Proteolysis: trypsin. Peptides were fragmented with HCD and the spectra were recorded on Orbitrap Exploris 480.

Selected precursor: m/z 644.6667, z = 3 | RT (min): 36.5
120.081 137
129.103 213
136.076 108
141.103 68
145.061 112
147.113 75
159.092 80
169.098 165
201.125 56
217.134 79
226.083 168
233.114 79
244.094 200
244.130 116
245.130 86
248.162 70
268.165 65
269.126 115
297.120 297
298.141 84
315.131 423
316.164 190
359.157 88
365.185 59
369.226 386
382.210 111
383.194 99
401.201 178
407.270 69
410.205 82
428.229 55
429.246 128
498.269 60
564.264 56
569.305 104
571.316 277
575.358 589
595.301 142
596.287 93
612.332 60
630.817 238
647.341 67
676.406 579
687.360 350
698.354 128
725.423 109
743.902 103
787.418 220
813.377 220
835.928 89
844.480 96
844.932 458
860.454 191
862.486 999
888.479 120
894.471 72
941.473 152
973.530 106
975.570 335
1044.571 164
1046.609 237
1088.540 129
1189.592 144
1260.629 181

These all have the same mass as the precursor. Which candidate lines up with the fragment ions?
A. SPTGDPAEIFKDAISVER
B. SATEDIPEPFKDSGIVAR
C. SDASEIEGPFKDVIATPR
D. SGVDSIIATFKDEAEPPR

Option D: SGVDSIIATFKDEAEPPR.

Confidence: confident
Peak assignments:
369.226 → y3+
498.269 → y4+
569.305 → y5+
698.354 → y6+
813.377 → y7+
941.473 → y8+
1088.540 → y9+
1189.592 → y10+
595.301 → y10++
1260.629 → y11+
630.817 → y11++
687.360 → y12++
743.902 → y13++
787.418 → y14++
844.932 → y15++
894.471 → y16++
145.061 → b2+
244.130 → b3+
359.157 → b4+
835.928 → y15-H2O++
298.141 → int AEP
120.081 → F immonium
Likely also present: ENALWTPAFIK [z=2] - y1+ 147.113, b2+ 244.094, b3+ 315.131, y3+ 407.270, y5+ 575.358, y6+ 676.406, y7+ 862.486, y8+ 975.570, y9+ 1046.609